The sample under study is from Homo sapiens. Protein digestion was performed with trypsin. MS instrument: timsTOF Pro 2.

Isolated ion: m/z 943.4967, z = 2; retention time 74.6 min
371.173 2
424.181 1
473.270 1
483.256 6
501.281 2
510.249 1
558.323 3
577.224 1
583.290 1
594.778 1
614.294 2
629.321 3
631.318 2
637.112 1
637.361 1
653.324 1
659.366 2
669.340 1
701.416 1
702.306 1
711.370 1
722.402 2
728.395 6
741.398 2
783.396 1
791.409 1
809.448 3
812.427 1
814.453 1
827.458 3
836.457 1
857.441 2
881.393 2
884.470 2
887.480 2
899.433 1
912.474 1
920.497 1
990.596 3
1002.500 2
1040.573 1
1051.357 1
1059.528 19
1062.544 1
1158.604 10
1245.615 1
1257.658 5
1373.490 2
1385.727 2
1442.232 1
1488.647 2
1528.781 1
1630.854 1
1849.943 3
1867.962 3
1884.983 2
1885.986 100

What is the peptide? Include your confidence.
TASAGIQVVGDDLTVTNPK
Reliability: confident

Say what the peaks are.
483.256 = b6-H2O | 558.323 = y5 | 629.321 = b7 | 659.366 = y6 | 711.370 = b8-NH3 | 728.395 = b8 | 741.398 = y14-NH3 2+ | 809.448 = b9-H2O | 827.458 = b9 | 857.441 = y17 2+ | 884.470 = b10 | 887.480 = y8 | 1002.500 = y9 | 1059.528 = y10 | 1158.604 = y11 | 1257.658 = y12 | 1385.727 = y13 | 1528.781 = b16 | 1885.986 = parent

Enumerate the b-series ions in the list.
b7, b8, b9, b10 and b16.

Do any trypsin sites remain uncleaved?
No missed cleavages.

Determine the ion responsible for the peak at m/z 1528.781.
The ion at m/z 1528.781 is b16, corresponding to the first 16 residues (TASAGIQVVGDDLTVT), charge 1+.